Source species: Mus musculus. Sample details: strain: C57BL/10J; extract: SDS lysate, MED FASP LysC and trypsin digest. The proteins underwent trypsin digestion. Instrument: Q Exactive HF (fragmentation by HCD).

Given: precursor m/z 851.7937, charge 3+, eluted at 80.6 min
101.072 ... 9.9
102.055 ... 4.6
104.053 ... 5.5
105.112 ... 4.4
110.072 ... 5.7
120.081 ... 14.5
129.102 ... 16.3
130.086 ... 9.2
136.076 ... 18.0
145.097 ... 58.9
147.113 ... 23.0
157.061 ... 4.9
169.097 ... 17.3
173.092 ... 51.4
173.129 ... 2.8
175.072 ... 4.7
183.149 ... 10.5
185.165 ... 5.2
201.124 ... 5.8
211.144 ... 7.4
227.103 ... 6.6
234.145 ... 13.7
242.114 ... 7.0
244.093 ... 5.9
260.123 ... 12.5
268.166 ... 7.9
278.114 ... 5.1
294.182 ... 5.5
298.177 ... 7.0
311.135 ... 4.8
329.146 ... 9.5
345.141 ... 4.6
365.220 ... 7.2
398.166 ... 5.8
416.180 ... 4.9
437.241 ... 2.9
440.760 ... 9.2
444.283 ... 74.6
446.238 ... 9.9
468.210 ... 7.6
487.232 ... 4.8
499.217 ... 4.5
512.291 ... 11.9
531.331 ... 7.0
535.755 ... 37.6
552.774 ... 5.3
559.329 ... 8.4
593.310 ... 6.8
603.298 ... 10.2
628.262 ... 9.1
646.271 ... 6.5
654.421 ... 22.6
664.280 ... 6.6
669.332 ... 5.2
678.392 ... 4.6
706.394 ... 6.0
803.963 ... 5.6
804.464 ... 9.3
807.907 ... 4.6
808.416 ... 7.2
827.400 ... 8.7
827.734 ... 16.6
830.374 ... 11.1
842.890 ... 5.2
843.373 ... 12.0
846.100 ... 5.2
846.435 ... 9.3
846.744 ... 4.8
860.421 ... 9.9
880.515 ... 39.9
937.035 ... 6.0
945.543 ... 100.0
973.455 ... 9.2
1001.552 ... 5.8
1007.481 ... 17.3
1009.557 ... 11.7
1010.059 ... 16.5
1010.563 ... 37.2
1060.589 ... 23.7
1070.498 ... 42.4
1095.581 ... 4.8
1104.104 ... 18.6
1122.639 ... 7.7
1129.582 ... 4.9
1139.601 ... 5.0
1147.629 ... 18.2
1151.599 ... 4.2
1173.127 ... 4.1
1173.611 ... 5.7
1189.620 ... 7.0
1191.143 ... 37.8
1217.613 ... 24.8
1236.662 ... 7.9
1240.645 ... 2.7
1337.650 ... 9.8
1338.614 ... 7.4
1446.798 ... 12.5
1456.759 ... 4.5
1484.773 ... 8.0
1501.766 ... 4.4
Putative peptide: TASSSTEPSVSRQLLEPEPIPLSK
Conf.: probable, 90%
PTMs: none | Calculated mass: 2552.3334 Da | Precursor error: +10.1 ppm | Explained intensity: 60% | Bonds covered: 14 of 23 | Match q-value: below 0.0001 | Protein: Oxysterol-binding protein-related protein 6 (Osbpl6, Q8BXR9) | Residues: 42-65 | Order not fixed by the main ion series: T1-A2, P8-V10, S11-L14, P17-E18, P19-I20, P21-L22
Peak assignments: 101.072 [immonium Q]; 102.055 [immonium E]; 129.102 [y1-H2O]; 130.086 [y1-NH3]; 145.097 [a2]; 147.113 [y1]; 157.061 [internal SS-H2O]; 173.092 [b2]; 173.129 [internal LS-CO]; 175.072 [internal SS]; 183.149 [internal PI-CO]; 201.124 [internal LS]; 211.144 [internal PI]; 227.103 [internal EP]; 234.145 [y2]; 242.114 [b3-H2O]; 260.123 [b3]; 298.177 [internal PLS]; 329.146 [b4-H2O]; 416.180 [b5-H2O]; 437.241 [internal PEPI]; 440.760 [y8 2+]; 444.283 [y4]; 646.271 [b7-H2O]; 654.421 [y6]; 664.280 [b7]; 803.963 [y14 2+]; 804.464 [y14 2+ isotope]; 846.100 [precursor-NH3 3+]; 846.435 [precursor-NH3 3+ isotope]; 880.515 [y8]; 937.035 [y17-NH3 2+]; 945.543 [y17 2+]; 1001.552 [y18-NH3 2+]; 1009.557 [y9]; 1010.059 [y18 2+]; 1010.563 [y18 2+ isotope]; 1060.589 [y19 2+]; 1095.581 [y20-NH3 2+]; 1104.104 [y20 2+]; 1122.639 [y10]; 1147.629 [y21 2+]; 1151.599 [b22-H2O 2+]; 1191.143 [y22 2+]
Probable co-eluting peptide: LTRESGTDFPIPAVPPGTDPETEK (3+), giving 603.298 [y5]; 973.455 [y9]; 1007.481 [b9]; 1070.498 [y10]; 1217.613 [b11]; 1484.773 [b14]